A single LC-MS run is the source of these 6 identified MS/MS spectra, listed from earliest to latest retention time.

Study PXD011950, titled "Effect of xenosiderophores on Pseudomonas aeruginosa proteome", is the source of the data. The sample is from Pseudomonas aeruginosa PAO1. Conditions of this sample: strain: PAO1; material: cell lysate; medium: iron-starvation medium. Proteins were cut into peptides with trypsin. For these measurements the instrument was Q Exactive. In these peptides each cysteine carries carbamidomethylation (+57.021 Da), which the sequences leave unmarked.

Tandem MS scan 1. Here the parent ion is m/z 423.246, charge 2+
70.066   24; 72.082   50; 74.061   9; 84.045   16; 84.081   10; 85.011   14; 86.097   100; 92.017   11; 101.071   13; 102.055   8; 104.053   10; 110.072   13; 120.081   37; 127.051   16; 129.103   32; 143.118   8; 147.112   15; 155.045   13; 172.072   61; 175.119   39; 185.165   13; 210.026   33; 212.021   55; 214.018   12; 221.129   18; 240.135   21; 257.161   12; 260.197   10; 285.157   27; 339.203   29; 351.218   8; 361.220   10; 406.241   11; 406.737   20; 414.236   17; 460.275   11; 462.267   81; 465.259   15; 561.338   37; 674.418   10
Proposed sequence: GNLVTSVR (near certain)
Calculated mass: 844.4767 Da; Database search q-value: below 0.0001; Organism: Pseudomonas aeruginosa; Order not fixed by the main ion series: G1-N2, S6-V7
Peaks accounted for:
70.066   24 ?; 72.082   50 V immonium; 74.061   9 T immonium; 84.045   16 ?; 84.081   10 ?; 85.011   14 ?; 86.097   100 L/I immonium; 92.017   11 ?; 101.071   13 ?; 102.055   8 ?; 104.053   10 ?; 110.072   13 ?; 120.081   37 ?; 127.051   16 ?; 129.103   32 ?; 143.118   8 ?; 147.112   15 ?; 155.045   13 b(2)-NH3; 172.072   61 b(2); 175.119   39 y(1); 185.165   13 ?; 210.026   33 ?; 212.021   55 ?; 214.018   12 ?; 221.129   18 ?; 240.135   21 ?; 257.161   12 a(3); 260.197   10 ?; 285.157   27 b(3); 339.203   29 ?; 351.218   8 ?; 361.220   10 y(3); 406.241   11 ?; 406.737   20 ?; 414.236   17 parent-H2O++; 460.275   11 ?; 462.267   81 y(4); 465.259   15 ?; 561.338   37 y(5); 674.418   10 y(6)

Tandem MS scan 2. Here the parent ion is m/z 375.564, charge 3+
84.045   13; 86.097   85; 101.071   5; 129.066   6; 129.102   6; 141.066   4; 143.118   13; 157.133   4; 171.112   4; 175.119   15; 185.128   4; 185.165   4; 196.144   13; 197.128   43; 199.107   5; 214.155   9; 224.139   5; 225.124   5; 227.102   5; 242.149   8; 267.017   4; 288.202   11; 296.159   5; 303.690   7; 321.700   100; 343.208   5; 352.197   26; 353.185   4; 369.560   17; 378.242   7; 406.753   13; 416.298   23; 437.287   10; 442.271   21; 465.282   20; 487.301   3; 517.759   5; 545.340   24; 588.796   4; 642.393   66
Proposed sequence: QLAGLPEKLR (near certain)
Calculated mass: 1123.6713 Da; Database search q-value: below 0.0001; Organism: Pseudomonas aeruginosa; Order not fixed by the main ion series: Q1-L2
Peaks accounted for:
84.045   13 E-H2O immonium; 86.097   85 L/I immonium; 101.071   5 a(1); 129.066   6 int AG; 129.102   6 ?; 141.066   4 ?; 143.118   13 int GL-CO; 157.133   4 int LA-CO; 171.112   4 int GL; 175.119   15 y(1); 185.128   4 int LA; 185.165   4 ?; 196.144   13 ?; 197.128   43 ?; 199.107   5 int PE-CO; 214.155   9 a(2); 224.139   5 b(2)-H2O; 225.124   5 b(2)-NH3; 227.102   5 int PE; 242.149   8 b(2); 267.017   4 ?; 288.202   11 y(2); 296.159   5 b(3)-NH3; 303.690   7 ?; 321.700   100 y(5)++; 343.208   5 ?; 352.197   26 b(4)-H2O; 353.185   4 b(4)-NH3; 369.560   17 parent-H2O+++; 378.242   7 y(6)++; 406.753   13 y(7)++; 416.298   23 y(3); 437.287   10 ?; 442.271   21 y(8)++; 465.282   20 b(5)-H2O; 487.301   3 ?; 517.759   5 ?; 545.340   24 y(4); 588.796   4 ?; 642.393   66 y(5)

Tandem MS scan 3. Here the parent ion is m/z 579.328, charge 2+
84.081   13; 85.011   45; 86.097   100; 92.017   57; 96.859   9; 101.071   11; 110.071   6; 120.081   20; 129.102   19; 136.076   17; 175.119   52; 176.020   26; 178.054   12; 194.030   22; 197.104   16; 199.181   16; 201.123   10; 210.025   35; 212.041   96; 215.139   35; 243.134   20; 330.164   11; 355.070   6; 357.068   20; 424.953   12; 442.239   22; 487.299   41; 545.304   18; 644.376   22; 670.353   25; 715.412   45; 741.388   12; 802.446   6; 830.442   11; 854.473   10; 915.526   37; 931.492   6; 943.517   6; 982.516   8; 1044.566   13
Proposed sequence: IESLAVEQLR (very likely)
Calculated mass: 1156.6452 Da; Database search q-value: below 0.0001; Organism: Pseudomonas aeruginosa; Order not fixed by the main ion series: E7-L9
Peaks accounted for:
84.081   13 ?; 85.011   45 ?; 86.097   100 L/I immonium; 92.017   57 ?; 96.859   9 ?; 101.071   11 Q immonium; 110.071   6 ?; 120.081   20 ?; 129.102   19 ?; 136.076   17 ?; 175.119   52 y(1); 176.020   26 ?; 178.054   12 ?; 194.030   22 ?; 197.104   16 ?; 199.181   16 ?; 201.123   10 ?; 210.025   35 ?; 212.041   96 ?; 215.139   35 a(2); 243.134   20 b(2); 330.164   11 b(3); 355.070   6 ?; 357.068   20 ?; 424.953   12 ?; 442.239   22 ?; 487.299   41 ?; 545.304   18 y(4); 644.376   22 y(5); 670.353   25 ?; 715.412   45 y(6); 741.388   12 ?; 802.446   6 ?; 830.442   11 ?; 854.473   10 ?; 915.526   37 y(8); 931.492   6 ?; 943.517   6 ?; 982.516   8 ?; 1044.566   13 y(9)
Further peaks fit a co-eluting peptide: GRLDLDALQR (2+, m/z 578.83): b(4) 442.239, y(4) 487.299, b(6) 670.353, b(7) 741.388, y(7) 830.442, b(8) 854.473, y(8) 943.517

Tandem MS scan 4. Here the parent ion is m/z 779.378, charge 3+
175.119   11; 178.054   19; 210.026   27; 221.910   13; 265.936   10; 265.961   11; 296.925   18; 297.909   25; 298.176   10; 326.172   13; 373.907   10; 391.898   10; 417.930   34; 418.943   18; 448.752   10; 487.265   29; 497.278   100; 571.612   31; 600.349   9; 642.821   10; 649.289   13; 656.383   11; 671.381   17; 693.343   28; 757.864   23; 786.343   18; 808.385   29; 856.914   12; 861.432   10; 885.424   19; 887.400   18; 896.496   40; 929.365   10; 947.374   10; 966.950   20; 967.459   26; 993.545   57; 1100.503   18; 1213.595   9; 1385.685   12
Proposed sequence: AWTDGDATEPVEAPPQALPGSAR (very likely)
Calculated mass: 2335.1081 Da; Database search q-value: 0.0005; Organism: Pseudomonas aeruginosa; Order not fixed by the main ion series: A1-E9, P10-A13, P15-Q16, P19-A22
Peaks accounted for:
175.119   11 y(1); 178.054   19 ?; 210.026   27 ?; 221.910   13 ?; 265.936   10 ?; 265.961   11 ?; 296.925   18 ?; 297.909   25 ?; 298.176   10 ?; 326.172   13 int EPV; 373.907   10 ?; 391.898   10 ?; 417.930   34 ?; 418.943   18 ?; 448.752   10 y(9)++; 487.265   29 y(5); 497.278   100 y(10)++; 571.612   31 ?; 600.349   9 y(6); 642.821   10 ?; 649.289   13 ?; 656.383   11 ?; 671.381   17 y(7); 693.343   28 ?; 757.864   23 ?; 786.343   18 ?; 808.385   29 ?; 856.914   12 ?; 861.432   10 ?; 885.424   19 ?; 887.400   18 ?; 896.496   40 y(9); 929.365   10 b(9)-H2O; 947.374   10 b(9); 966.950   20 ?; 967.459   26 ?; 993.545   57 y(10); 1100.503   18 ?; 1213.595   9 ?; 1385.685   12 ?

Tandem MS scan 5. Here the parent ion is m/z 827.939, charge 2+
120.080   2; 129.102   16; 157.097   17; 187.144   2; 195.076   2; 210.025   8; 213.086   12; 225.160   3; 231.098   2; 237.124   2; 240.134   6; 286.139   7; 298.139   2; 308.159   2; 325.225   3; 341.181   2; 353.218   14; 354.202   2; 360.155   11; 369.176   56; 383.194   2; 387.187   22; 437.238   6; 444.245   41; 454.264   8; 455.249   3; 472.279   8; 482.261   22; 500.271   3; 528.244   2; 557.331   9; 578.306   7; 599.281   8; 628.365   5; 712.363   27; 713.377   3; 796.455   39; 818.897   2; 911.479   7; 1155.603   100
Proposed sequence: GVETIPFDPAALPAEK (near certain)
Calculated mass: 1653.8614 Da; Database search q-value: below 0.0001; Organism: Pseudomonas aeruginosa; Order not fixed by the main ion series: G1-V2, P6-F7, P9-A10, P13-K16
Peaks accounted for:
120.080   2 F immonium; 129.102   16 a(2); 157.097   17 b(2); 187.144   2 ?; 195.076   2 ?; 210.025   8 ?; 213.086   12 int DP; 225.160   3 ?; 231.098   2 int ET; 237.124   2 ?; 240.134   6 int PAA; 286.139   7 b(3); 298.139   2 int PAE; 308.159   2 ?; 325.225   3 ?; 341.181   2 ?; 353.218   14 int PAAL; 354.202   2 ?; 360.155   11 int PFD; 369.176   56 b(4)-H2O; 383.194   2 ?; 387.187   22 b(4); 437.238   6 ?; 444.245   41 y(4); 454.264   8 ?; 455.249   3 ?; 472.279   8 a(5); 482.261   22 b(5)-H2O; 500.271   3 b(5); 528.244   2 int PFDPA; 557.331   9 y(5); 578.306   7 y(11)++; 599.281   8 int PFDPAA; 628.365   5 y(6); 712.363   27 ?; 713.377   3 ?; 796.455   39 y(8); 818.897   2 ?; 911.479   7 y(9); 1155.603   100 y(11)

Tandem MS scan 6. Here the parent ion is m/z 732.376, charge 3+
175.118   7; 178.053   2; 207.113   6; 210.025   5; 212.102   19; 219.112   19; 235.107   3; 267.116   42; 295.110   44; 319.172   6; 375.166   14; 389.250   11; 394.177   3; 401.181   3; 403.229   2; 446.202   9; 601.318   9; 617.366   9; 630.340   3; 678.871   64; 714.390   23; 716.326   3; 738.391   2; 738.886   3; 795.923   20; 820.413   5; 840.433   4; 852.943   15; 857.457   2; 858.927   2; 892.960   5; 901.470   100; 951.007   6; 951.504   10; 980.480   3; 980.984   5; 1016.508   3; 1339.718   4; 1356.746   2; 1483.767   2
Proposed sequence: YMVPNYAPAAFIPVRGEGSR (near certain)
Calculated mass: 2194.0993 Da; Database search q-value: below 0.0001; Organism: Pseudomonas aeruginosa; Order not fixed by the main ion series: Y1-M2, A9-I12, P13-E17, G18-S19
Peaks accounted for:
175.118   7 y(1); 178.053   2 ?; 207.113   6 int YA-CO; 210.025   5 ?; 212.102   19 int PN; 219.112   19 int AF; 235.107   3 int YA; 267.116   42 a(2); 295.110   44 b(2); 319.172   6 y(3); 375.166   14 int PNY; 389.250   11 ?; 394.177   3 b(3); 401.181   3 ?; 403.229   2 ?; 446.202   9 int PNYA; 601.318   9 y(17)+++; 617.366   9 ?; 630.340   3 y(12)++; 678.871   64 y(13)++; 714.390   23 y(14)++; 716.326   3 ?; 738.391   2 ?; 738.886   3 ?; 795.923   20 y(15)++; 820.413   5 ?; 840.433   4 y(8)-NH3; 852.943   15 y(16)++; 857.457   2 y(8); 858.927   2 ?; 892.960   5 y(17)-NH3++; 901.470   100 y(17)++; 951.007   6 y(18)++; 951.504   10 y(18)++ 13C; 980.480   3 ?; 980.984   5 ?; 1016.508   3 ?; 1339.718   4 y(13)-NH3; 1356.746   2 y(13); 1483.767   2 ?